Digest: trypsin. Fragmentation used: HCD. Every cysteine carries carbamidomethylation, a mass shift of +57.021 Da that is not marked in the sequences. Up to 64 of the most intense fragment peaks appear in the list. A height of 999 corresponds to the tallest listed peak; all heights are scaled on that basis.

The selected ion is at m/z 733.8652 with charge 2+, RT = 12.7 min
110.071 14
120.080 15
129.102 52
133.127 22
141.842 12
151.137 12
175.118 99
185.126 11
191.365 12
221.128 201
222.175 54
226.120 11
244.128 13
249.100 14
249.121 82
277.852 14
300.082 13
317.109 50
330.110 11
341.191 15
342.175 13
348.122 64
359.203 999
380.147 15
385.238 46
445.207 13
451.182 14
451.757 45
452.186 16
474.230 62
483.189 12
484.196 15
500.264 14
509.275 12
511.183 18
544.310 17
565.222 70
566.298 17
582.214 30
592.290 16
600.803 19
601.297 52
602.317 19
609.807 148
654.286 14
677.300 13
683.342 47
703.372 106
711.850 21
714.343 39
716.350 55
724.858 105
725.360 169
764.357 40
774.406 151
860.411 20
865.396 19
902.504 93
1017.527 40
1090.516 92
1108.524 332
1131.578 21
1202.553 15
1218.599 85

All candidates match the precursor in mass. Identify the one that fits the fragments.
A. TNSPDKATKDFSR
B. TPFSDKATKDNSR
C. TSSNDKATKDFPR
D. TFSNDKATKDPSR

D fits best.

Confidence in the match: very high, 99%
What each peak is:
120.080: immonium F
175.118: y1
221.128: a2
244.128: DK internal
249.121: b2
317.109: SND internal
341.191: y3-H2O
342.175: y3-NH3
359.203: y3
451.757: y8++
474.230: y4
500.264: y9-H2O++
509.275: y9++
565.222: b5
566.298: y10++
600.803: y11-H2O++
601.297: y11-NH3++
602.317: y5
609.807: y11++
683.342: y12++
703.372: y6
724.858: parent-H2O++
725.360: parent-NH3++
764.357: b7
774.406: y7
865.396: b8
902.504: y8
1017.527: y9
1090.516: b10-H2O
1108.524: b10
1131.578: y10
1218.599: y11